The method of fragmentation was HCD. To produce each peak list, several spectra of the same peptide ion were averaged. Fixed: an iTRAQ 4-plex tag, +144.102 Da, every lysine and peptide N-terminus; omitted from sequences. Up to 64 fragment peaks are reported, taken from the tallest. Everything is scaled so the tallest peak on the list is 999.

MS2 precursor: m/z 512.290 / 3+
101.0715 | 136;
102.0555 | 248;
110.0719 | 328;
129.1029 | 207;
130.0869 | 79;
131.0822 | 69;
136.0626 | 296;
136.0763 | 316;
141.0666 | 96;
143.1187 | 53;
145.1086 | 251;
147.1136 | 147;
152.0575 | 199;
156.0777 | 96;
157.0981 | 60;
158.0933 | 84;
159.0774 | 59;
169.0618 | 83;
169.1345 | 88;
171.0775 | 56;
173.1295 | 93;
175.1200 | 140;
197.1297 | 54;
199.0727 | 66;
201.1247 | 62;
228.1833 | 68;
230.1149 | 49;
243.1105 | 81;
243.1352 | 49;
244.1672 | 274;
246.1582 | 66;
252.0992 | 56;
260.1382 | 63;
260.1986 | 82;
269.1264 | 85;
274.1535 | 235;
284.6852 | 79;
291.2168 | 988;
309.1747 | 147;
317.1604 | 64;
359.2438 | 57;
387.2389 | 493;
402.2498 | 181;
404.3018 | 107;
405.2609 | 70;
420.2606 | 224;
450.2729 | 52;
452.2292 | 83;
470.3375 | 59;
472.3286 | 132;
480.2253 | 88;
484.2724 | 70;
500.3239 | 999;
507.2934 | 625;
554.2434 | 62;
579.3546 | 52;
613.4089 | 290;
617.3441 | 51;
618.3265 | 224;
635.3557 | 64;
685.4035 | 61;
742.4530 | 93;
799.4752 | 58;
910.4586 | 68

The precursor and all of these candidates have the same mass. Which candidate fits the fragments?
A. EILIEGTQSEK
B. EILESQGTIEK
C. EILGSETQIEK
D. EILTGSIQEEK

A - EILIEGTQSEK.

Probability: 99%
Peaks accounted for:
Imm-Q 101.07
Imm-E 102.06
GT-28 internal 131.08
GT-18 internal 141.07
whole tag 145.11
GT internal 159.08
TQ internal 230.11
IE internal 243.14
a1 246.16
b1 274.15
y1 291.22
y4-18(2+) 309.17
a2 359.24
b2 387.24
y2-18 402.25
y2 420.26
a3 472.33
b3 500.32
y3 507.29
b4 613.41
y4-18 617.34
y4-17 618.33
y4 635.36
b5 742.45
b6 799.48